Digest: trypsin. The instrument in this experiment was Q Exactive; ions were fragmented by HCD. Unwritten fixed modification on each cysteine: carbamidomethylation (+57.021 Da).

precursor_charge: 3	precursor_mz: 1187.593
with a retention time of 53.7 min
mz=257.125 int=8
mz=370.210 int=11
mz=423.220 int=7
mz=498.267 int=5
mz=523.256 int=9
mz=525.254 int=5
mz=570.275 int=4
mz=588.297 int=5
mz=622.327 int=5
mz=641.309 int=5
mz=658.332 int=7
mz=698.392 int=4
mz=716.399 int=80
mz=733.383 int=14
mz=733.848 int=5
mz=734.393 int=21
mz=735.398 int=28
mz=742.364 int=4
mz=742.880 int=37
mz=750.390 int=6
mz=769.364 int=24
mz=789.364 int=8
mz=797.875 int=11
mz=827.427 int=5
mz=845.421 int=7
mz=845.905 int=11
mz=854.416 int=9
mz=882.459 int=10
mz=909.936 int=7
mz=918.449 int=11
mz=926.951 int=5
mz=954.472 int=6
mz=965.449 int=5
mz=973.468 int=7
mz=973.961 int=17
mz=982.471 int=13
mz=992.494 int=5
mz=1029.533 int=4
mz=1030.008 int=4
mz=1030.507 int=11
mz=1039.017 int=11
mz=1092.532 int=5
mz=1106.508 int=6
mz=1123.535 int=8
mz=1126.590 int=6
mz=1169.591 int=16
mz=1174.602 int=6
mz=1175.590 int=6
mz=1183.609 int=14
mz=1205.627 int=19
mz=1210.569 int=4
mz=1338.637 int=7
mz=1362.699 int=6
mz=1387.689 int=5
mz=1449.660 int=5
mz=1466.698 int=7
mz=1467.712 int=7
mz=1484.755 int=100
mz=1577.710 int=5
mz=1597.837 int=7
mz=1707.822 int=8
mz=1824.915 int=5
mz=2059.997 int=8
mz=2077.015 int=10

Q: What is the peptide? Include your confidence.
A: QVTGHVQGGQMSQQQLQQIPGFGPNAQPPVFEK (99%)

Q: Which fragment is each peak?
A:
257.125  internal-QQ
370.210  internal-QQL
423.220  y3
498.267  internal-QQQL
523.256  b5
622.327  b6
698.392  y6-H2O
716.399  y6
733.848  b14 2+
742.880  y14 2+
750.390  b7
789.364  b15-NH3 2+
797.875  b15 2+
827.427  y7-NH3
845.421  b16-H2O 2+
845.905  b16-NH3 2+
854.416  b16 2+
909.936  b17-NH3 2+
918.449  b17 2+
973.468  b18-H2O 2+
973.961  b18-NH3 2+
982.471  b18 2+
992.494  b10
1029.533  y9
1030.008  b19-H2O 2+
1030.507  b19-NH3 2+
1039.017  b19 2+
1106.508  b11-NH3
1123.535  b11
1126.590  y10
1183.609  y11
1210.569  b12
1338.637  b13
1387.689  y13
1449.660  b14-NH3
1466.698  b14
1467.712  y14-NH3
1484.755  y14
1577.710  b15-NH3
1597.837  y15
1707.822  b16
2059.997  b19-NH3
2077.015  b19

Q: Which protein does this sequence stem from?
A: Titin (PSYICH_LOCUS13344, A0A9P0D1M7), residues 33 to 65.

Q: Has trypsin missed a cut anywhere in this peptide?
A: Missed sites: 0.